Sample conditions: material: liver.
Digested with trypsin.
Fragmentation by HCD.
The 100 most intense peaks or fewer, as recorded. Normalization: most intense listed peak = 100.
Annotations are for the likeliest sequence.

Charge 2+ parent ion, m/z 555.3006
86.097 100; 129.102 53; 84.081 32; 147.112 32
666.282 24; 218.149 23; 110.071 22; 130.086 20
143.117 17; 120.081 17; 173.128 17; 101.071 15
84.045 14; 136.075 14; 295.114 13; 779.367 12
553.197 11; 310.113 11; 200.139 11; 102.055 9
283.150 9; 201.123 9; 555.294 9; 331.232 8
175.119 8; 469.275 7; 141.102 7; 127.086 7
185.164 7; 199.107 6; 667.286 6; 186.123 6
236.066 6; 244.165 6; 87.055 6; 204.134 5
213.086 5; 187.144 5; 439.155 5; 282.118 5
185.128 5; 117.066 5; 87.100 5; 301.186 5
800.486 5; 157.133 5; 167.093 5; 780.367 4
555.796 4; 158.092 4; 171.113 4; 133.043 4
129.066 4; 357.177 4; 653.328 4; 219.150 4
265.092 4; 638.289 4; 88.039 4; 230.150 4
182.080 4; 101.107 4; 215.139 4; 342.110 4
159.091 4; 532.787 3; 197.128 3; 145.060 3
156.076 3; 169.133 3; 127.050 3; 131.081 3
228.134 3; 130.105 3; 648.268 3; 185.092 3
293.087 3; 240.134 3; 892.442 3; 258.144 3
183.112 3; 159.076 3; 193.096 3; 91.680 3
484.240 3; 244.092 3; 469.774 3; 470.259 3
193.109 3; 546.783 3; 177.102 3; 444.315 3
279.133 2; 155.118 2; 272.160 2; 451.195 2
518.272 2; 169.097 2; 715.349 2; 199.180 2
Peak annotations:
y1 +K: 147.112
y2 +A: 218.149
y3 +I: 331.232
y4 +I: 444.315
y7 +ENI: 800.486
y8^2 +H: 469.275
b2 +(+57.02)-DH: 310.113
b3 +E: 439.155
b4 +N: 553.197
b5 +I: 666.282
b6 +I: 779.367
b7 +I: 892.442
y1-18: 129.102
y1-17: 130.086
y2-18: 200.139
y2-17: 201.123
b5-18: 648.268
a1: 145.060
a2: 282.118
a5: 638.289
precursor-17^2: 546.783
internal-ENI: 357.177
internal-ENII: 470.259
immonium E-18: 84.045
immonium K-17: 84.081
immonium L/I: 86.097
immonium N: 87.055
immonium D: 88.039
immonium K: 101.107
immonium E: 102.055
immonium H: 110.071
immonium L/I 13C: 87.100
y1-18 13C: 130.105
y2 13C: 219.150
y8^2 13C: 469.774
b5 13C: 667.286
b6 13C: 780.367
Proposed sequence: (+57.02)-DHENIIIAK
Est. probability: 0.90
Mods: carbamidomethylation on the N-terminus; Elemental formula: C48H80N14O16; Calculated mass: 1108.5877 Da; Mass error: -0.9 ppm; Share of listed intensity explained: 59%; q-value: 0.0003; Measured neutral mass: 1108.587 Da; Order taken from the database: none